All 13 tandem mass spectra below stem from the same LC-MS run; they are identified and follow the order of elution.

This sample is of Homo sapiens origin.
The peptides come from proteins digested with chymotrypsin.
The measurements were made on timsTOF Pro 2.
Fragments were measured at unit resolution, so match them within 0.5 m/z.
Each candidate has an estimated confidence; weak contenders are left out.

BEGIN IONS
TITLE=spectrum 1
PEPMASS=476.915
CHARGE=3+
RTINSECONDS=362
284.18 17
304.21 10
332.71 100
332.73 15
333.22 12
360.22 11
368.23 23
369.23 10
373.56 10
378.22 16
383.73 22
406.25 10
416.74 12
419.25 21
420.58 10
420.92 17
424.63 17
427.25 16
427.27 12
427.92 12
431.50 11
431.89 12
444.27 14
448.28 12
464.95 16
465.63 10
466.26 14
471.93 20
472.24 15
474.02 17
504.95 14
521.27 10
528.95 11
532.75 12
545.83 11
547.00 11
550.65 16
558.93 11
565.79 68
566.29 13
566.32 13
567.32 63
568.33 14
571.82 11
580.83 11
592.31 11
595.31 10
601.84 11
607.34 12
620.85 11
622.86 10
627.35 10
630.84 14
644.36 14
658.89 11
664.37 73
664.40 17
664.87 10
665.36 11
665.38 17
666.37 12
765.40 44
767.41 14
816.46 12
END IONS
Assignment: GIKHEEAPGHRPT
Probability correct: 90%
What each peak is:
mz,ion
567.32,y5
664.37,y6 +P
332.71,y6++
368.23,y7++ +A
565.79,y10++ +HEE
765.40,b7
431.89,b8++ +P
528.95,b10++ +GH
419.25,b4-NH3
568.33,y5 isotope

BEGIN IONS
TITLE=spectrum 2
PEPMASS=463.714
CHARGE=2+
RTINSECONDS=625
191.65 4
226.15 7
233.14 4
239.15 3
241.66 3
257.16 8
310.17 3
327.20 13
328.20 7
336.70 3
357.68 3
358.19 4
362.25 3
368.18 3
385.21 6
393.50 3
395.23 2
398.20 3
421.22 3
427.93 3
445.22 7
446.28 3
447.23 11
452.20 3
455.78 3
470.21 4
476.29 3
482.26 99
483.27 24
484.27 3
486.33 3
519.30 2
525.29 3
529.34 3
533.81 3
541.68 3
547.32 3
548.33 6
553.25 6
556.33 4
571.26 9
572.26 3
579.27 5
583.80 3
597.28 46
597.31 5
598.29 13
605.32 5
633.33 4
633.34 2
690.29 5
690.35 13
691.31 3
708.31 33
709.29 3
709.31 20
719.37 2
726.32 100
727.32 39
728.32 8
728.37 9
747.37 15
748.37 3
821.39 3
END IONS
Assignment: SLEDPQTH
Probability correct: 99%
What each peak is:
mz,ion
257.16,y2 +TH
385.21,y3 +Q
482.26,y4 +P
597.28,y5 +D
726.32,y6 +E
445.22,b4
239.15,y2-H2O
368.18,y3-NH3
579.27,y5-H2O
821.39,y7-H2O
446.28,b4 isotope
483.27,y4 isotope
727.32,y6 isotope

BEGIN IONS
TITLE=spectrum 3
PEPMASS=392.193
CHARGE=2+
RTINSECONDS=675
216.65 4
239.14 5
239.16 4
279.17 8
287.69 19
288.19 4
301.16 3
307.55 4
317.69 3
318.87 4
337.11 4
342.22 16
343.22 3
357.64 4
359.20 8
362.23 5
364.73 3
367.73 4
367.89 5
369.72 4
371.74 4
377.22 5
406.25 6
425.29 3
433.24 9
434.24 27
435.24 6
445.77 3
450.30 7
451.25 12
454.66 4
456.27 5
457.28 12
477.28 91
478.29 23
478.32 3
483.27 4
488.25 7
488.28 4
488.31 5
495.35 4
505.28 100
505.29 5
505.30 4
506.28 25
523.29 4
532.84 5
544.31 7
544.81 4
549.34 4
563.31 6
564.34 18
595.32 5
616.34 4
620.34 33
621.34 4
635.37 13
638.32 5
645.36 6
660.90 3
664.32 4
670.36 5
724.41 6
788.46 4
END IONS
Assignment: YGRGAPY
Probability correct: 99%
What each peak is:
mz,ion
279.17,y2 +PY
563.31,y5 +RGA
620.34,y6 +G
377.22,b3 +YGR
434.24,b4 +G
505.28,b5 +A
359.20,b3-H2O
488.25,b5-NH3
477.28,a5
435.24,b4 isotope
621.34,y6 isotope

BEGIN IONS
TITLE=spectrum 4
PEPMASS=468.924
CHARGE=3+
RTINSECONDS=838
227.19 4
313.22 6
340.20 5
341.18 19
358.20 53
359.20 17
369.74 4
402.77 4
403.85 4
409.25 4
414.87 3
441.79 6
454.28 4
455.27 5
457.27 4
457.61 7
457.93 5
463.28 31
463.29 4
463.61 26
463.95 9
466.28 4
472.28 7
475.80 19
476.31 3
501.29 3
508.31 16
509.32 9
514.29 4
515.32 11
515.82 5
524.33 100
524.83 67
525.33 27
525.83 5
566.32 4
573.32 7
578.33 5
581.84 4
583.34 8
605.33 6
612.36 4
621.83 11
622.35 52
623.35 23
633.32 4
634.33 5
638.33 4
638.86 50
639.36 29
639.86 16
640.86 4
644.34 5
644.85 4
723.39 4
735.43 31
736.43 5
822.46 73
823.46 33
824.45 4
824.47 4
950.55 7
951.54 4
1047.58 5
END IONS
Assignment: KNDPKSINSRVF
Probability correct: 99%
What each peak is:
mz,ion
508.31,y4
622.35,y5 +N
735.43,y6 +I
822.46,y7 +S
950.55,y8 +K
475.80,y8++
1047.58,y9 +P
524.33,y9++
581.84,y10++ +D
638.86,y11++ +N
358.20,b3 +KND
455.27,b4 +P
583.34,b5 +K
605.33,y5-NH3
515.32,y9-H2O++
340.20,b3-H2O
341.18,b3-NH3
566.32,b5-NH3
463.28,precursor-H2O+++
359.20,b3 isotope
623.35,y5 isotope
736.43,y6 isotope
823.46,y7 isotope
951.54,y8 isotope

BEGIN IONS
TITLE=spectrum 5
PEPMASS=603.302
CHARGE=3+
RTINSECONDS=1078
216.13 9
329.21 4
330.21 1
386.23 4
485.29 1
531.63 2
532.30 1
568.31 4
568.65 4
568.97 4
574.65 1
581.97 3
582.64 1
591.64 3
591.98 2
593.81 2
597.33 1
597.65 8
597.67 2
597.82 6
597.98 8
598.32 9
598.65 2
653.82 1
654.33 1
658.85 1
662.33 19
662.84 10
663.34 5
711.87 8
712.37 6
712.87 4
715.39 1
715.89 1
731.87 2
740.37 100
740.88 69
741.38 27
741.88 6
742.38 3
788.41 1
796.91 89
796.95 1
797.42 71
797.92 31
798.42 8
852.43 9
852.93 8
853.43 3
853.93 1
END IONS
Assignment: SQIGVENTEENRRLY
Probability correct: 90%
What each peak is:
mz,ion
597.98,y9++
662.33,y10++ +E
711.87,y11++ +V
740.37,y12++ +G
796.91,y13++ +I
216.13,b2 +SQ
329.21,b3 +I
386.23,b4 +G
852.43,y14-NH3++ or y14-H2O++

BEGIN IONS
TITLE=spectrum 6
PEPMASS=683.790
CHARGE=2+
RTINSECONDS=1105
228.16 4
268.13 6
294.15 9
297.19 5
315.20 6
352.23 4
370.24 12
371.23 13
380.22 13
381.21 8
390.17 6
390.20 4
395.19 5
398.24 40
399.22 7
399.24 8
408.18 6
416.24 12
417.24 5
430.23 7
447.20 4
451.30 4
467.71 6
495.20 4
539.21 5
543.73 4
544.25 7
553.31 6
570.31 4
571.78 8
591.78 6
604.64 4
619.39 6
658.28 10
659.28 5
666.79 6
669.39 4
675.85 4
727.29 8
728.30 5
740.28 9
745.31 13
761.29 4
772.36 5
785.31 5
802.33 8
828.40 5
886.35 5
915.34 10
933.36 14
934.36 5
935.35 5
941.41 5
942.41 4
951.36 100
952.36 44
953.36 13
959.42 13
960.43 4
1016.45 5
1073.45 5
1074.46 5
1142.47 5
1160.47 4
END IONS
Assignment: LNSTPGGGSGMGGSGM
Probability correct: 99%
What each peak is:
mz,ion
294.15,y3 +SGM
408.18,y5 +GG
539.21,y6 +M
740.28,y9 +GSG
951.36,y12 +PGG
228.16,b2 +LN
315.20,b3 +S
416.24,b4 +T
570.31,b6 +PG
828.40,b10
959.42,b11 +M
1016.45,b12 +G
1073.45,b13 +G
1160.47,b14 +S
390.17,y5-H2O
933.36,y12-H2O
297.19,b3-H2O
398.24,b4-H2O
495.20,b5-H2O
553.31,b6-NH3
941.41,b11-H2O
1142.47,b14-H2O
934.36,y12-H2O isotope
952.36,y12 isotope
960.43,b11 isotope

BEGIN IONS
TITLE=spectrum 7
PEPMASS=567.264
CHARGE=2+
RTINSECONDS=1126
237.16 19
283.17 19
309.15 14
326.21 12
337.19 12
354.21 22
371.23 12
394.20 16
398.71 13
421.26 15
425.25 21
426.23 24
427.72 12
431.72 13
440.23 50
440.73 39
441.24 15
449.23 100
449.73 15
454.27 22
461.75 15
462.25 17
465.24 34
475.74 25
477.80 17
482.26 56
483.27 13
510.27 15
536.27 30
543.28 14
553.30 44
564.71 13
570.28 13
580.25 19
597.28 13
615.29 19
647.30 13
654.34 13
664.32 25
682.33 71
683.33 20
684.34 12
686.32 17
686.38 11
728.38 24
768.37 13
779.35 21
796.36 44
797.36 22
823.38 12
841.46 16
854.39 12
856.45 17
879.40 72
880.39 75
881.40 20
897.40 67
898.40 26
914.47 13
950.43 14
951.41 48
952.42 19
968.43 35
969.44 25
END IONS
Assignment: GPQAQAENTAF
Probability correct: 99%
What each peak is:
mz,ion
237.16,y2 +AF
283.17,b3 +GPQ
354.21,b4 +A
482.26,b5 +Q
553.30,b6 +A
682.33,b7 +E
796.36,b8 +N
897.40,b9 +T
968.43,b10 +A
337.19,b4-NH3
465.24,b5-NH3
536.27,b6-NH3
664.32,b7-H2O
779.35,b8-NH3
879.40,b9-H2O
880.39,b9-NH3
950.43,b10-H2O
951.41,b10-NH3
326.21,a4
483.27,b5 isotope
683.33,b7 isotope
797.36,b8 isotope
881.40,b9-NH3 isotope
898.40,b9 isotope
952.42,b10-NH3 isotope
969.44,b10 isotope

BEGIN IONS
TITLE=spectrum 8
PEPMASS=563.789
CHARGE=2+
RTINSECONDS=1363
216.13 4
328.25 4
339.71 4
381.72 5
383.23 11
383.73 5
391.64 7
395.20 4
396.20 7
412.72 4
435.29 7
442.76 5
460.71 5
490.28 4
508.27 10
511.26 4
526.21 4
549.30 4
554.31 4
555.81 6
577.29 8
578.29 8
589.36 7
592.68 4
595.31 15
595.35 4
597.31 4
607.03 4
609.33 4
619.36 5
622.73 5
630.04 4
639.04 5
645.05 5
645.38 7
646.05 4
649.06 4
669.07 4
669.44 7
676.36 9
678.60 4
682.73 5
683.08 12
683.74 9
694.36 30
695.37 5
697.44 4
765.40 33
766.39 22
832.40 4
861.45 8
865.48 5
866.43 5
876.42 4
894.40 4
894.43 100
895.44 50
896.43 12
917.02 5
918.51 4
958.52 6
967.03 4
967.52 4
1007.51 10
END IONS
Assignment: HEQLSVAEIT
Probability correct: 99%
What each peak is:
mz,ion
619.36,y6
395.20,b3 +HEQ
508.27,b4 +L
595.31,b5 +S
694.36,b6 +V
765.40,b7 +A
383.23,b7++
894.43,b8 +E
1007.51,b9 +I
490.28,b4-H2O
577.29,b5-H2O
676.36,b6-H2O
876.42,b8-H2O
695.37,b6 isotope
895.44,b8 isotope

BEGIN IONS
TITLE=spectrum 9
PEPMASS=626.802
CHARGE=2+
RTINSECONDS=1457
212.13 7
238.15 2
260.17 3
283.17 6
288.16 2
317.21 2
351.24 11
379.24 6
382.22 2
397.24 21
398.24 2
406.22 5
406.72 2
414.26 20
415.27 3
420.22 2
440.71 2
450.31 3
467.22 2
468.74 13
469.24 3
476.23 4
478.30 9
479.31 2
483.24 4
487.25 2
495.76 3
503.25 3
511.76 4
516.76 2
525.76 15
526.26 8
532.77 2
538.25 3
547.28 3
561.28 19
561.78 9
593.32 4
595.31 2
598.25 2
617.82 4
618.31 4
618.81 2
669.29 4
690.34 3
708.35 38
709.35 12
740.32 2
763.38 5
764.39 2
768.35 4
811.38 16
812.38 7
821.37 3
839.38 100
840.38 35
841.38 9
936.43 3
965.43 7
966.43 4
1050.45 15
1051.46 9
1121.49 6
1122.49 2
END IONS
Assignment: AVAHVDDMPNAL
Probability correct: 99%
What each peak is:
mz,ion
317.21,y3 +NAL
414.26,y4 +P
379.24,b4
478.30,b5 +V
593.32,b6 +D
708.35,b7 +D
839.38,b8 +M
936.43,b9 +P
468.74,b9++
1050.45,b10 +N
525.76,b10++
1121.49,b11 +A
561.28,b11++
397.24,y4-NH3
690.34,b7-H2O
821.37,b8-H2O
351.24,a4
450.31,a5
811.38,a8
617.82,precursor-H2O++
398.24,y4-NH3 isotope
415.27,y4 isotope
479.31,b5 isotope
709.35,b7 isotope
840.38,b8 isotope
1051.46,b10 isotope
1122.49,b11 isotope

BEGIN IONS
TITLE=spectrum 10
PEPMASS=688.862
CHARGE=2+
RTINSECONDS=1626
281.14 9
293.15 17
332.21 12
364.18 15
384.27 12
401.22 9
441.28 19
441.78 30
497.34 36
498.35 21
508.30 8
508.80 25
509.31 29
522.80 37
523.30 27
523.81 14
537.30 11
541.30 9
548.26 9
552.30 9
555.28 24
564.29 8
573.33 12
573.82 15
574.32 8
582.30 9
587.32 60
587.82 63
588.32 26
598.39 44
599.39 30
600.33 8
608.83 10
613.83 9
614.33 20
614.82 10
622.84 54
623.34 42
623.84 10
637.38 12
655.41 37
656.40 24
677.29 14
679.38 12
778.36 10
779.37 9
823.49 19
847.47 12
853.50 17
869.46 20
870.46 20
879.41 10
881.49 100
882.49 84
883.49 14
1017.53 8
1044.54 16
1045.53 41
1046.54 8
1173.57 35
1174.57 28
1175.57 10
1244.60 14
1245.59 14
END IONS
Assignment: ARGVLTGPEYEAL selected as M+1
Probability correct: 99%
What each peak is:
mz,ion
332.21,y3 +EAL
778.36,y7
879.41,y8 +T
384.27,b4
497.34,b5 +L
598.39,b6 +T
655.41,b7 +G
881.49,b9 +PE
1044.54,b10 +Y
522.80,b10++
1173.57,b11 +E
587.32,b11++
1244.60,b12 +A
622.84,b12++
637.38,b7-H2O
853.50,a9
679.38,precursor-H2O++
1174.57,b11 isotope

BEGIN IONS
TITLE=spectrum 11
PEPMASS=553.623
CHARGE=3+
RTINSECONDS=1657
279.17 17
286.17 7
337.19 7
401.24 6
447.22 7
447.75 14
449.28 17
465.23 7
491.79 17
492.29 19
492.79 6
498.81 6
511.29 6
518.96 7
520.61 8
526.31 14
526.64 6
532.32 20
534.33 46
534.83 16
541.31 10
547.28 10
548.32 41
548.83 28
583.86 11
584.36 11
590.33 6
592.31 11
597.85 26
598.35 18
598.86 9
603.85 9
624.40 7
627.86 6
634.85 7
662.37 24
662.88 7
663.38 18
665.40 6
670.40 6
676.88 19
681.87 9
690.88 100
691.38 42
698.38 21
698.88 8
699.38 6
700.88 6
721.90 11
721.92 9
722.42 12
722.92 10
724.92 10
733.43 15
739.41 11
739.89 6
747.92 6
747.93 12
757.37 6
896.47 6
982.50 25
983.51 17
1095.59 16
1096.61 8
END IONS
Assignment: AKVIHDNFGIVEGLM[+15.9949]
Probability correct: 90%
What each peak is:
mz,ion
279.17,y2 +LM[+15.9949]
465.23,y4 +EG
624.40,y11++
982.50,b9
491.79,b9++
1095.59,b10 +I
548.32,b10++
597.85,b11++ +V
662.37,b12++ +E
690.88,b13++ +G
447.22,y4-H2O
532.32,b5-NH3
681.87,b13-H2O++
983.51,b9 isotope
1096.61,b10 isotope

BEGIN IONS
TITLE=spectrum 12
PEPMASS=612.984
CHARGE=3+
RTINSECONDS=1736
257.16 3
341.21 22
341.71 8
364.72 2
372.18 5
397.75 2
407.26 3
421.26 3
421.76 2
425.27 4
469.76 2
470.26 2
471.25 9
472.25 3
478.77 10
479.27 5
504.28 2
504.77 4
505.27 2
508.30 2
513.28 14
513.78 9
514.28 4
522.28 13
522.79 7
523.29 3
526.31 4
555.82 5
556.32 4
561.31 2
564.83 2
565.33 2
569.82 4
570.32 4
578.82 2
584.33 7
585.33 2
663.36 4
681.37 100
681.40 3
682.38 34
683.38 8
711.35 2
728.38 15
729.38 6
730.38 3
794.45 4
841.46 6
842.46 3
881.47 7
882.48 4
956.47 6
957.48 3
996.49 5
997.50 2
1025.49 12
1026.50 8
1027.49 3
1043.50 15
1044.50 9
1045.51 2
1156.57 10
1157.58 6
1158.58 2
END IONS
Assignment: ILNKINEAFIEMATTE
Probability correct: 90%
Other contenders: NLRETNLDSLPLVDTH, probability 5%
Another sequence also explains some of the peaks.
What each peak is under the best match:
mz,ion
421.26,y4
681.37,y6 +EM
794.45,y7 +I
341.21,b3 +ILN
1043.50,b9
522.28,b9++
1156.57,b10 +I
578.82,b10++
1025.49,b9-H2O
513.28,b9-H2O++
1026.50,b9-H2O isotope
1044.50,b9 isotope
1157.58,b10 isotope

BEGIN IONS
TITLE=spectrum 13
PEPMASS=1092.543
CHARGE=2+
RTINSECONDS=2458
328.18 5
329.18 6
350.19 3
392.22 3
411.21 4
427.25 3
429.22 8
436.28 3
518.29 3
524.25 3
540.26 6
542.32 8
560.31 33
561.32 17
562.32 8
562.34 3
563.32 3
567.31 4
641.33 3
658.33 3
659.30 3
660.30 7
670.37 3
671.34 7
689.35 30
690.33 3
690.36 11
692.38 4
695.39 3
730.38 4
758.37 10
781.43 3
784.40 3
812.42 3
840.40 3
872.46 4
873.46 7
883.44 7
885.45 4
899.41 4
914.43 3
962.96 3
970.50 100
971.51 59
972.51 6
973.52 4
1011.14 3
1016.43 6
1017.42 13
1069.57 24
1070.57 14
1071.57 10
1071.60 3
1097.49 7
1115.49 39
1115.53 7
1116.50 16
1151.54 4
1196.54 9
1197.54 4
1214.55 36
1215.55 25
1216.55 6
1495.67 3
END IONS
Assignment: TTEPTEVEEVVPALEPTETL
Probability correct: 90%
What each peak is:
mz,ion
560.31,y5
689.35,y6 +E
873.46,y8 +AL
970.50,y9 +P
1069.57,y10 +V
429.22,b4
659.30,b6 +TE
758.37,b7 +V
1016.43,b9 +EE
1115.49,b10 +V
1214.55,b11 +V
1495.67,b14 +PAL
542.32,y5-H2O
671.34,y6-H2O
784.40,y7-H2O
411.21,b4-H2O
641.33,b6-H2O
1097.49,b10-H2O
1196.54,b11-H2O
730.38,a7
690.33,y6 isotope
971.51,y9 isotope
1070.57,y10 isotope
1197.54,b11-H2O isotope
1215.55,b11 isotope